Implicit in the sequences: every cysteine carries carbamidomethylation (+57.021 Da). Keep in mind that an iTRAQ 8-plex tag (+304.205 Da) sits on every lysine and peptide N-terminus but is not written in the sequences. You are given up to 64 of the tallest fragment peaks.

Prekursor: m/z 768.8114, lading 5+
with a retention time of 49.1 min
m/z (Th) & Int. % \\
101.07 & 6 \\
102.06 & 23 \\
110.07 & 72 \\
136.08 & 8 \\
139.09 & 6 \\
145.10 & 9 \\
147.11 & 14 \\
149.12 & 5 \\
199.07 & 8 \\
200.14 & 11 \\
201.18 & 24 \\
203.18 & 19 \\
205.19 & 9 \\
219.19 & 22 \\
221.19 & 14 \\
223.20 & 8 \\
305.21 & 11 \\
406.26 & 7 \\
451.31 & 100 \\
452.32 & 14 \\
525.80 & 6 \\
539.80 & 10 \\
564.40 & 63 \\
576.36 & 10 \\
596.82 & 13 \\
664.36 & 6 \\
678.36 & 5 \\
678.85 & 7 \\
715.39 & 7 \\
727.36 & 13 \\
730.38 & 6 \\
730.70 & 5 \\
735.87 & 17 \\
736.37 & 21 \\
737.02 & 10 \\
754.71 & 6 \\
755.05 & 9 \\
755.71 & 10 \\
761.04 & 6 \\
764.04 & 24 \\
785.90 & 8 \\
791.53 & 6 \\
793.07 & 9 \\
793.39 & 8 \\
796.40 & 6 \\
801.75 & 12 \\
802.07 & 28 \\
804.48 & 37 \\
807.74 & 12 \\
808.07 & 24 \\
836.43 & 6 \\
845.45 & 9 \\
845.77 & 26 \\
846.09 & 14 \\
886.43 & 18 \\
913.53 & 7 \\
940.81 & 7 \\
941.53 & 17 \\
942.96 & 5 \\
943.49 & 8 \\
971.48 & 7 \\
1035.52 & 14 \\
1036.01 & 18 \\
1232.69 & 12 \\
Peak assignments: 101.07 -> immonium Q, 102.06 -> immonium E, 110.07 -> immonium H, 136.08 -> immonium Y, 305.21 -> cleaved tag, 406.26 -> b1, 451.31 -> y1, 539.80 -> b7++, 564.40 -> y2, 576.36 -> b3, 596.82 -> b8++, 678.36 -> b9++, 678.85 -> b9++ isotope, 727.36 -> b10-NH3++, 735.87 -> b10++, 736.37 -> b17+++, 791.53 -> y4, 804.48 -> b5, 807.74 -> b19+++, 808.07 -> b19+++ isotope, 845.45 -> b20+++, 886.43 -> b13++, 941.53 -> b6, 942.96 -> b14++, 971.48 -> b15++, 1035.52 -> b16++
Top candidate: TAVIDHHNYDVSDLGQHTLIVADTENLLK
Assignment confidence: high, 99%
PTMs: only the fixed ones; Calculated monoisotopic mass: 3839.0315 Da; Mass error: -2.8 ppm; Explained intensity: 56%; Bonds covered: 18 of 28; Source protein: Dolichyl-diphosphooligosaccharide--protein glycosyltransferase 48 kDa subunit (DDOST, A0A8C2QYS7); Organism: Capra hircus

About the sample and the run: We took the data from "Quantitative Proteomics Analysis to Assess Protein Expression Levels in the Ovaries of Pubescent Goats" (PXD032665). Source species: Capra hircus. Recorded for this sample: strain: Anhui white goat; material: ovary; itraq mix: prepubertal and pubertal ovaries. For digestion, trypsin was used. The peptides were measured on Q Exactive HF.